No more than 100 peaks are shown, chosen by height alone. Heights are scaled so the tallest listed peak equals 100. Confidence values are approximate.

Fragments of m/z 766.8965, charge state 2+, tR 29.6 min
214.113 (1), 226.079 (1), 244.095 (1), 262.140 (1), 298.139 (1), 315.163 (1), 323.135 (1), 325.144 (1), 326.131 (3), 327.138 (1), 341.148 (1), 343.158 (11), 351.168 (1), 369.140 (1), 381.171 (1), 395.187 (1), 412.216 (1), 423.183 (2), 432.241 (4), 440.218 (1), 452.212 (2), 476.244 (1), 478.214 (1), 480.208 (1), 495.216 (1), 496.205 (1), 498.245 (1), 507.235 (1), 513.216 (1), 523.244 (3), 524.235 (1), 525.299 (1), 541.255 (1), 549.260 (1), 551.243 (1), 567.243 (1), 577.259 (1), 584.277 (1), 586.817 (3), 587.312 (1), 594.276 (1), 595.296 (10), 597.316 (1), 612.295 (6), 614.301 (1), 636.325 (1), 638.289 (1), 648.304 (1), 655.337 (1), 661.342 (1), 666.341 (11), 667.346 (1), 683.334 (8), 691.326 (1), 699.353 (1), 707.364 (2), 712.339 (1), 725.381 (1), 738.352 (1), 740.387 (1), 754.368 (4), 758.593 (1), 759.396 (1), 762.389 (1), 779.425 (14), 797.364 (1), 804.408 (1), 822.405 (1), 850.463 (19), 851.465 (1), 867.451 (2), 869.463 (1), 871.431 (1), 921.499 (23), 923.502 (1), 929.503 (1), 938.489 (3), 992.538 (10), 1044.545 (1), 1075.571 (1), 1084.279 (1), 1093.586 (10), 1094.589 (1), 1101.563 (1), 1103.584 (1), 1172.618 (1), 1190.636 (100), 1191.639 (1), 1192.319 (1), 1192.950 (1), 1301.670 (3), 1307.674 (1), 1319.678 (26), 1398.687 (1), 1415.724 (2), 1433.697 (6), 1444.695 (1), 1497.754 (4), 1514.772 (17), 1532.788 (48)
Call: VNEPTAAALAYGLDK
Reliability: 0.99
Close rivals: n/a
Calculated mass: 1531.7882 Da
Share of listed intensity explained: 78%
Measured neutral mass: 1531.778 Da
Order not fixed by the main ion series: V1-N2, G12-L13, D14-K15
Annotated peaks:
ion	m/z
y2+	262.140
y4+	432.241
y6+	666.341
y7+	779.425
y8+	850.463
y9+	921.499
y10+	992.538
y11+	1093.586
y12+	1190.636
y13+	1319.678
b3+	343.158
b5+	541.255
b6+	612.295
b7+	683.334
b8+	754.368
b9+	867.451
b10+	938.489
b11+	1101.563
y11-H2O+	1075.571
y12-H2O+	1172.618
y12-H2O++	586.817
y13-H2O+	1301.670
b3-NH3+	326.131
b4-NH3+	423.183
b5-H2O+	523.244
b5-NH3+	524.235
a3+	315.163
a7+	655.337
parent+	1532.788
int(PTAAA)	412.216
int(PTAAAL)	525.299
y6+ 13C	667.346
y8+ 13C	851.465
y11+ 13C	1094.589
y12+ 13C	1191.639

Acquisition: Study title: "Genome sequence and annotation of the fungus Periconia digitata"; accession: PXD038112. Organism of origin: Periconia digitata. Sample details: strain: Y3 (CNCM I-4278); material: mycelium. Protein cleavage by trypsin. The instrument used was timsTOF Pro.